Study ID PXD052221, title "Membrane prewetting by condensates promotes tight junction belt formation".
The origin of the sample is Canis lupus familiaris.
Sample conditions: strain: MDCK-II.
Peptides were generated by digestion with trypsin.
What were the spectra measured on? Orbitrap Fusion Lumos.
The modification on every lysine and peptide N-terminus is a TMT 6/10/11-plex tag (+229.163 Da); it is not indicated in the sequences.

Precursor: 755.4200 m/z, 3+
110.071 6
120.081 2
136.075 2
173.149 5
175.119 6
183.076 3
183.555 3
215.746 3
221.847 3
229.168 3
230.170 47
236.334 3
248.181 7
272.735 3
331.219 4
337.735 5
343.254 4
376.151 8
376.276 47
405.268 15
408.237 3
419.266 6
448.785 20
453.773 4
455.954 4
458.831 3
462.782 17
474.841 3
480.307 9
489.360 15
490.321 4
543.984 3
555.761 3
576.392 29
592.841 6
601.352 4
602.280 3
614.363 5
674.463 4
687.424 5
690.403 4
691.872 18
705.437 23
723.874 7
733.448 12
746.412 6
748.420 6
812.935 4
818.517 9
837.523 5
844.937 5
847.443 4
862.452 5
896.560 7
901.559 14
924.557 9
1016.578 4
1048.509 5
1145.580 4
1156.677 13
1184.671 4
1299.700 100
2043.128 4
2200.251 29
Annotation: 376.276 is y1 | 489.360 is y2 | 576.392 is y3 | 705.437 is y4 | 818.517 is y5 | 674.463 is b2 | 337.735 is b2++ | 837.523 is b3 | 419.266 is b3++ | 924.557 is b4 | 462.782 is b4++ | 1184.671 is b6 | 592.841 is b6++ | 1299.700 is b7 | 723.874 is b8++ | 844.937 is b10++ | 687.424 is y4-H2O | 901.559 is y6-CH4SO | 1016.578 is y7-CH4SO | 453.773 is b4-H2O++ | 896.560 is a4 | 1156.677 is a6 | 376.151 is internal PYD | 136.075 is Y immonium | 230.170 is tag ion
Top hit: KSYSPYDM[+15.9949]LESIK (confidence 0.99)
Mods: oxidation on M8 | Chemical formula: C94[13C]12H169N18[15N]3O30S | Precursor error: +0.1 ppm | Share of listed intensity explained: 62% | Cleavages seen: 10 of 12 | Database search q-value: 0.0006 | Residues the ladder does not order: K1-S2, P5-Y6